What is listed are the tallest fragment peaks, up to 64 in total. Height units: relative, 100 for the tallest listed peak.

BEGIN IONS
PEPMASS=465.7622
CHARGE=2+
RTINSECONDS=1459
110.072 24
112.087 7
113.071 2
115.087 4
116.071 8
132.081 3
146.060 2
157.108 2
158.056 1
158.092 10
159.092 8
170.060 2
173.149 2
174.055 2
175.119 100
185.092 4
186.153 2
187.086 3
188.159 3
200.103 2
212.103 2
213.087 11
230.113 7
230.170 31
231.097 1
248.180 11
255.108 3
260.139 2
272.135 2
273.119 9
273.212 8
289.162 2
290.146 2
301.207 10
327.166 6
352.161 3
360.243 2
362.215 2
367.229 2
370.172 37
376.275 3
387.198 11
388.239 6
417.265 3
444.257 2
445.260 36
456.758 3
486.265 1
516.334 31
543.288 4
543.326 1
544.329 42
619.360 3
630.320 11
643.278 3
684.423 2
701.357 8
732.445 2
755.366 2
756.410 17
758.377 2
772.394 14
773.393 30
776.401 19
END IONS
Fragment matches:
mz,ion
112.09,Imm-R-17
157.11,y1-18
158.09,y1-17
175.12,y1
185.09,int. PD-28
213.09,int. PD
230.17,intact tag
272.14,y2-18
273.12,y2-17
273.21,a1
290.15,y2
301.21,b1
360.24,a2
370.17,y3-17
387.20,y3
388.24,b2
417.27,a3
445.26,b3
456.76,prec-18(2+)
486.27,y4
516.33,a4
543.29,y5
544.33,b4
630.32,y6
756.41,b6
Peptide: [TMT6plex]-ASGVPDR
Probability: 99%
Mods: a TMT 6/10/11-plex tag on the N-terminus | Chemical formula: C36[13C]4H68N11[15N]O13 | Theoretical neutral mass: 929.5133 Da | Mass error: -3.7 ppm | Share of listed intensity explained: 67% | Backbone bonds with an ion: 6 of 6 | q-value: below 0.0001 | Order not shown by the fragments: none

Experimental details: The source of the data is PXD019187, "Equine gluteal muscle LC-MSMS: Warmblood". The material is from Equus caballus. Sample conditions: strain: Warmblood; material: gluteus medius muscle; mixed groups: myofibrillar myopathy and control horses in one TMT10 set; extract: RIPA buffer protein extract, tryptic peptides. The proteins underwent trypsin digestion. Data were collected on Q Exactive HF.